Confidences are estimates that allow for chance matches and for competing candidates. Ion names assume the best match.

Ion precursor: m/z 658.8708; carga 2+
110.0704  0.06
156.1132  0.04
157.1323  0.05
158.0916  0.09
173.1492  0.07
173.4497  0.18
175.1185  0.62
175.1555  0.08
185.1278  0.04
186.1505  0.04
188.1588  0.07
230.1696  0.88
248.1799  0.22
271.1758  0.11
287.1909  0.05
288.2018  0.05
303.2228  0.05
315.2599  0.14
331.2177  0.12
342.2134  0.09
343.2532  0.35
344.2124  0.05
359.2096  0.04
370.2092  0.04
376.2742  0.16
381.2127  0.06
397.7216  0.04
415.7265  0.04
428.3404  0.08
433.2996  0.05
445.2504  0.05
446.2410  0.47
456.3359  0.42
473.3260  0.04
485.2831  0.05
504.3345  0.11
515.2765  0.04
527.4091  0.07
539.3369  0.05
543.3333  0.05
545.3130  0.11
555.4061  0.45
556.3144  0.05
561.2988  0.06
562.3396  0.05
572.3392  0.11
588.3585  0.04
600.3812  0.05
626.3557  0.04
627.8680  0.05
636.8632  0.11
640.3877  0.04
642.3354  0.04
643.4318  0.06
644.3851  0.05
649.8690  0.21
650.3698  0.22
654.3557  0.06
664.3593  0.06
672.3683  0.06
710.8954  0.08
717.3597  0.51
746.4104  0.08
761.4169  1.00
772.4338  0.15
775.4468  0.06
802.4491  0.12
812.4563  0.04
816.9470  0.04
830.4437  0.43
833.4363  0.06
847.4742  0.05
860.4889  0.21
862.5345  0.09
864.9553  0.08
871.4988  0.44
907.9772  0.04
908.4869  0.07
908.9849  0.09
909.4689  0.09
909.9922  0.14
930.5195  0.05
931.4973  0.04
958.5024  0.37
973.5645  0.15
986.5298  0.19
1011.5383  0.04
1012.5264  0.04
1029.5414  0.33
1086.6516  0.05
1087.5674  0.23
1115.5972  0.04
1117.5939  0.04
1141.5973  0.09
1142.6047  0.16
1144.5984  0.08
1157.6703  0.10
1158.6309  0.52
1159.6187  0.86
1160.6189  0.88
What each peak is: tag ion at 230.1696; y1 at 175.1185; b5 at 717.3597; b2 at 446.2410; y8 at 871.4988; b6 at 830.4437; b7 at 958.5024; b8 at 1029.5414; p-18(2+) 13C at 650.3698; p-18(2+) at 649.8690; y9 at 986.5298; y7 at 772.4338; a6 at 802.4491; b1 at 331.2177; y2-17 at 271.1758; b3 at 545.3130; y1-17 at 158.0916; y3-17 at 342.2134; a1 at 303.2228; y2 at 288.2018; y5 at 600.3812; b8-18 at 1011.5383; GLQA internal at 370.2092; b4-18 at 642.3354
Plausible peptides:
* (+229.16)-TDVDGLQALR | 0.99
Molecular formula: C53[13C]4H98N15[15N]O19; Mass error: -2.1 ppm; Neutral mass: 1315.727 Da; Stretches of unproven order: D4-G5

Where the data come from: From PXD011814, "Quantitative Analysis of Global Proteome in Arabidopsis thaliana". Sampled organism(s): Arabidopsis thaliana. Recorded for this sample: material: seedling. Digestion was done with trypsin. Fragmentation was carried out by HCD, with Q Exactive as the instrument.